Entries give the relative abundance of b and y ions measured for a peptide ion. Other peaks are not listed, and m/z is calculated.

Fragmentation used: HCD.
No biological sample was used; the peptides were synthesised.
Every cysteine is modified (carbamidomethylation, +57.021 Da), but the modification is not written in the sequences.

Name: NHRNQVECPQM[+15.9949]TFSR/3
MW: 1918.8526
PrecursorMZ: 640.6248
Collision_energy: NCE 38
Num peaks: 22
175.119 21 y1
252.109 20 b2
261.630 12 b4(2+)
262.151 11 y2
325.660 100 b5(2+)
375.194 26 b6(2+)
408.210 11 b3
409.219 14 y3
439.715 32 b7(2+)
441.711 21 y7(2+)
510.267 38 y4
519.730 19 b8(2+)
522.253 20 b4
632.286 7 b10(2+)
650.312 39 b5
657.302 22 y5
749.380 21 b6
785.361 15 y6
878.423 49 b7
882.414 37 y7
1038.453 9 b8
1042.444 14 y8

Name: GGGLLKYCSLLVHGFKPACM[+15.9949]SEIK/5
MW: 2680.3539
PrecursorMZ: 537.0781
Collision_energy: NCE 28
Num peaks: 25
115.050 89 b2
147.113 31 y1
172.072 26 b3
260.197 78 y2
285.156 27 b4
398.240 7 b5
474.229 54 y12(3+)
476.217 11 y8(2+)
507.251 29 y13(3+)
540.265 13 y9(2+)
544.946 13 y14(3+)
582.641 16 y15(3+)
611.651 50 y16(3+)
623.307 5 y5
642.310 43 y11(2+)
664.995 25 y17(3+)
689.398 6 b7
710.839 57 y12(2+)
719.349 100 y18(3+)
760.373 29 y13(2+)
762.048 16 y19(3+)
765.048 8 b21(3+)
816.915 11 y14(2+)
916.974 12 y16(2+)
951.427 18 y8

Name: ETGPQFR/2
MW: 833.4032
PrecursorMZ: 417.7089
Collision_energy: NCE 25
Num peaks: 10
175.119 19 y1
231.098 10 b2
274.153 81 y4(2+)
302.664 74 y5(2+)
322.187 92 y2
353.188 15 y6(2+)
450.246 39 y3
547.299 40 y4
604.320 100 y5
705.368 7 y6

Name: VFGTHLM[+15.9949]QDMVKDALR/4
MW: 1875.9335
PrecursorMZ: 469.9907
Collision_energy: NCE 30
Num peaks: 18
175.119 29 y1
247.144 7 b2
301.685 14 y5(2+)
351.219 7 y6(2+)
359.240 33 y3
416.739 34 y7(2+)
474.267 71 y4
491.583 41 y12(3+)
525.266 22 y13(3+)
538.282 22 y9(2+)
544.273 79 y14(3+)
593.296 100 y15(3+)
602.362 79 y5
611.800 22 y10(2+)
668.342 40 y11(2+)
701.430 33 y6
736.871 15 y12(2+)
832.471 7 y7

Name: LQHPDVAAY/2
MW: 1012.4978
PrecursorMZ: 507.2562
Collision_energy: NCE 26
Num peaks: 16
182.081 100 y1
242.150 2 b2
253.118 48 y2
296.148 1 b5(2+)
324.155 3 y3
345.682 3 b6(2+)
379.209 21 b3
381.201 12 b7(2+)
416.719 9 b8(2+)
591.289 10 b5
635.304 3 y6
690.357 21 b6
761.394 77 b7
772.362 1 y7
832.431 85 b8
900.421 1 y8

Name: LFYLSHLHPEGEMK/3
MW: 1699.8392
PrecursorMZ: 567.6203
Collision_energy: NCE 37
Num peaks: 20
147.113 33 y1
261.160 31 b2
278.153 39 y2
345.660 5 y6(2+)
407.196 3 y3
424.223 4 b3
464.217 21 y4
539.261 13 y9(2+)
582.777 28 y10(2+)
593.260 14 y5
639.319 19 y11(2+)
690.313 100 y6
720.851 14 y12(2+)
761.398 7 b6
794.385 9 y13(2+)
827.372 33 y7
940.456 20 y8
1077.515 7 y9
1164.547 15 y10
1277.631 3 y11